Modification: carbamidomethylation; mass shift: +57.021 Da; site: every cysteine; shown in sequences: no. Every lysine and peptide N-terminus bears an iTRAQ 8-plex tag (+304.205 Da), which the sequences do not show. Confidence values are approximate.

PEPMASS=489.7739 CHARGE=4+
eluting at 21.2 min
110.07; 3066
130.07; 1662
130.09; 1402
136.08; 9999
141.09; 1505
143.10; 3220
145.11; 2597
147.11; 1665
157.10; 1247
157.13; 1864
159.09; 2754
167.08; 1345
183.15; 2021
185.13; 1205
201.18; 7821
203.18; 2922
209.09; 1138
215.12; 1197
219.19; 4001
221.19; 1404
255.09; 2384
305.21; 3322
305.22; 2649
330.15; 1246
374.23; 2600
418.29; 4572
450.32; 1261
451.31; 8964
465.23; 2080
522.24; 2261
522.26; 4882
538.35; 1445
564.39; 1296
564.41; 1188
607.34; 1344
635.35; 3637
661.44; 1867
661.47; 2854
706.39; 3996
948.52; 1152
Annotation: 136.08 (Y immonium) | 451.31 (y(1)) | 522.26 (b(2)) | 706.39 (b(4)) | 635.35 (b(3)) | 661.47 (y(3)) | 305.22 (whole tag) | 564.41 (y(2)) | 948.52 (b(6))
ID: CGIAIEPSYPIK - 99%
Modified residues: only the fixed ones | Elemental formula: C75[13C]14H146N20[15N]2O24S | Monoisotopic mass: 1955.1011 Da | Precursor mass error: -17.7 ppm | Share of listed intensity explained: 36% | Bond coverage: 7 of 11 | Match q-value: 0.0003 | Precursor neutral mass: 1955.066 Da

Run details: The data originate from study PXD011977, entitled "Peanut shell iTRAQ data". The sample was taken from Arachis hypogaea. Experimental condition: run type: fraction series; material: shell; extract: high-pH reversed-phase peptide fraction; itraq channels: mixed treatment conditions. The sample was digested using trypsin. Acquired on TripleTOF 5600.